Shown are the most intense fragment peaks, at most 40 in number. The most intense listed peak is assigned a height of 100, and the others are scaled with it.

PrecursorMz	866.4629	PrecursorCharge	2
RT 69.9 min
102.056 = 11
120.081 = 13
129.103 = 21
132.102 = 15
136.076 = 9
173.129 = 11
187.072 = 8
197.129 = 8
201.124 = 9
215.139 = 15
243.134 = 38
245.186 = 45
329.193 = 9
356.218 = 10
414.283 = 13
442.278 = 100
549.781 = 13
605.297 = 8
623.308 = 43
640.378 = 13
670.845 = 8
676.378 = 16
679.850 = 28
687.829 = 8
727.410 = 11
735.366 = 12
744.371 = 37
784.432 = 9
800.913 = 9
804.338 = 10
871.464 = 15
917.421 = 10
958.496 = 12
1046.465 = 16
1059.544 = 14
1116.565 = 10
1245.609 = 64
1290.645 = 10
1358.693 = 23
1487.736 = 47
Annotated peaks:
y1 +L: 132.102
y2 +L: 245.186
y13: 1290.645
b3 +RTA: 329.193
b4 +L: 442.278
b6 +PT: 640.378
b7 +S: 727.410
b8 +G: 784.432
b9 +S: 871.464
b10 +S: 958.496
b11 +T: 1059.544
b12 +G: 1116.565
b13 +E: 1245.609
b13 2+: 623.308
b14 +L: 1358.693
b14 2+: 679.850
b15 +E: 1487.736
b15 2+: 744.371
b16 2+ +L: 800.913
y3-H2O: 356.218
b12-H2O 2+: 549.781
b14-H2O 2+: 670.845
b15-H2O 2+: 735.366
a4: 414.283
int GE: 187.072
int EL-CO: 215.139
int EL: 243.134
imm(E): 102.056
Call: RTALPTSGSSTGELELL (0.99)
Elemental formula: C73H126N20O28; Theoretical neutral mass: 1730.9050 Da; Mass error: +3.6 ppm; Bonds covered: 13 of 16; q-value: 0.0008; Protein: Epsin-1 (Epn1, Q80VP1); Organism: Mus musculus; Observed mass: 1730.911 Da; Residues whose order the peaks leave open: R1-A3, P5-T6

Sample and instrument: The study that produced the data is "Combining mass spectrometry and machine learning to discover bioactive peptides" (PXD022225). The sample was taken from Mus musculus. Protease digestion: not performed. Fragmentation by HCD.